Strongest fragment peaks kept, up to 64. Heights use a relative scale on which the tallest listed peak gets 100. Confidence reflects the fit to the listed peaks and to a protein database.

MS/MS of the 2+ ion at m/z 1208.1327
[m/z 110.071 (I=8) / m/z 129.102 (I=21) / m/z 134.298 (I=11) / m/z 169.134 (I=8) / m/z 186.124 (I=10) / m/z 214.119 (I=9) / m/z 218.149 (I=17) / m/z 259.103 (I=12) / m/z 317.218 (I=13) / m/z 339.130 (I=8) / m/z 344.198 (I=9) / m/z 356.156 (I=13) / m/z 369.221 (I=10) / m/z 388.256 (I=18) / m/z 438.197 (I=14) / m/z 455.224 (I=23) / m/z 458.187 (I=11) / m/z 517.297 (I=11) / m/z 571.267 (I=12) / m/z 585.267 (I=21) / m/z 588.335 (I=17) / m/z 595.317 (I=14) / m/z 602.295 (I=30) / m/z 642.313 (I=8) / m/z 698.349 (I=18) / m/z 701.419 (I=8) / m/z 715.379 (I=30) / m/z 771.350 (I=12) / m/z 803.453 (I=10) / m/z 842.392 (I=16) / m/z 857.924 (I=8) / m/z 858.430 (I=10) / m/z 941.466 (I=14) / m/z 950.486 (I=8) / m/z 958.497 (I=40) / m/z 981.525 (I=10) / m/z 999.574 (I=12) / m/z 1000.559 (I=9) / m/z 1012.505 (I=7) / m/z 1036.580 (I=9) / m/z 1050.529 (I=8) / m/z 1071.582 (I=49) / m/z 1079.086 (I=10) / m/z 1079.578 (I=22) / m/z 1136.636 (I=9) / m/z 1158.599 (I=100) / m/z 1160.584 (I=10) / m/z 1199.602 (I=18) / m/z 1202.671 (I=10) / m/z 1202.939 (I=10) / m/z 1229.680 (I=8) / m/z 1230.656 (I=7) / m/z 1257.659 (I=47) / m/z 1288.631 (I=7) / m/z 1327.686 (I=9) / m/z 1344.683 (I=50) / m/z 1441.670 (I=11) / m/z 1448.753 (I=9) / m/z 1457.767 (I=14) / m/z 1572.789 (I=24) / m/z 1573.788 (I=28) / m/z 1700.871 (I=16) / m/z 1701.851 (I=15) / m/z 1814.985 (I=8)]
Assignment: SGNPVFLKDIWPSSGEIAEAVAK
Confidence: 0.50
Other candidates: SGNPVFLKDLWPSSGEIAEAVAK [0.50]
Observed mass: 2414.251 Da
Explained peaks (top candidate): y1-H2O 129.102, y2 218.149, b3 259.103, y3 317.218, b4-NH3 339.130, internal-PVF 344.198, b4 356.156, y4 388.256, b5-NH3 438.197, b5 455.224, internal-PSSGE 458.187, y5 517.297, b6-NH3 585.267, y6 588.335, b6 602.295, b7-NH3 698.349, y7 701.419, b7 715.379, b16^2 857.924, b16^2 M+1 858.430, b9-NH3 941.466, b9 958.497, b10 1071.582, y20^2 1079.086, y12 1158.599, b11 1257.659, y13 1344.683, y14 1457.767, y15 1572.789, y15 M+1 1573.788, y16 1700.871

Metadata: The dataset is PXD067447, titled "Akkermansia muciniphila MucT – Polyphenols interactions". The material is from Akkermansia muciniphila ATCC BAA-835. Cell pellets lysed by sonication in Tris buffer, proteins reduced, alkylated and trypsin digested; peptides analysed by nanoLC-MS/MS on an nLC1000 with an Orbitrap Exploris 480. The sample: strain: MucT (ATCC BAA-835); material: cells; medium: basal medium; treatment: vehicle control; time: 21 h. Digestion: trypsin. Precursors were fragmented using HCD; instrument: Orbitrap Exploris 480.